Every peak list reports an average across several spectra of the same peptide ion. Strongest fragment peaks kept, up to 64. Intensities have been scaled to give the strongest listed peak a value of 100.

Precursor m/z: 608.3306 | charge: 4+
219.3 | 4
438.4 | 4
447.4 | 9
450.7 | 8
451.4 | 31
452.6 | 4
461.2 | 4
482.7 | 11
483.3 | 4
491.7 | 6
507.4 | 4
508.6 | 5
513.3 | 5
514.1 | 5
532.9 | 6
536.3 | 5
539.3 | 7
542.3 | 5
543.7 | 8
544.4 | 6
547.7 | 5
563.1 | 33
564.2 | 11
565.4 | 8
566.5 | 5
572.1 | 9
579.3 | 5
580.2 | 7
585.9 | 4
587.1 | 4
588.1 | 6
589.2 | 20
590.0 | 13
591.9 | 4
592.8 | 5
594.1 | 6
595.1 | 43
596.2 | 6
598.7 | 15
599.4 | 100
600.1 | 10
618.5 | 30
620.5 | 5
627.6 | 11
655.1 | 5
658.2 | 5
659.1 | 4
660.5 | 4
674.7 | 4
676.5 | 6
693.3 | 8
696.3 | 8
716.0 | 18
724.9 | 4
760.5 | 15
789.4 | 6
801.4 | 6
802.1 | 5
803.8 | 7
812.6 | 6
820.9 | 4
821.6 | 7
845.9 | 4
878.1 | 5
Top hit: (+304.21)-EELIDC(+57.02)LGTIAQSGTSK(+304.21)
Est. probability: 0.99
Also possible: none
Modified residues: an iTRAQ 8-plex tag on the N-terminus, carbamidomethylation on C6 and an iTRAQ 8-plex tag on K17
Calculated monoisotopic mass: 2429.2933 Da
Share of listed intensity explained: 28%
Annotated peaks: 451.4 = y1 | 696.3 = y4 | 598.7 = y9(2+) | 627.6 = y10(2+) | 878.1 = y14(2+) | 563.1 = b2 | 789.4 = b4 | 589.2 = b7(2+) | 760.5 = b11(2+) | 716.0 = b10-H2O(2+) | 452.6 = y1 M+1 | 564.2 = b2 M+1

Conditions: The sample was taken from Arabidopsis thaliana. Ions fragmented via CID. Fragment m/z values are accurate only to about 0.5.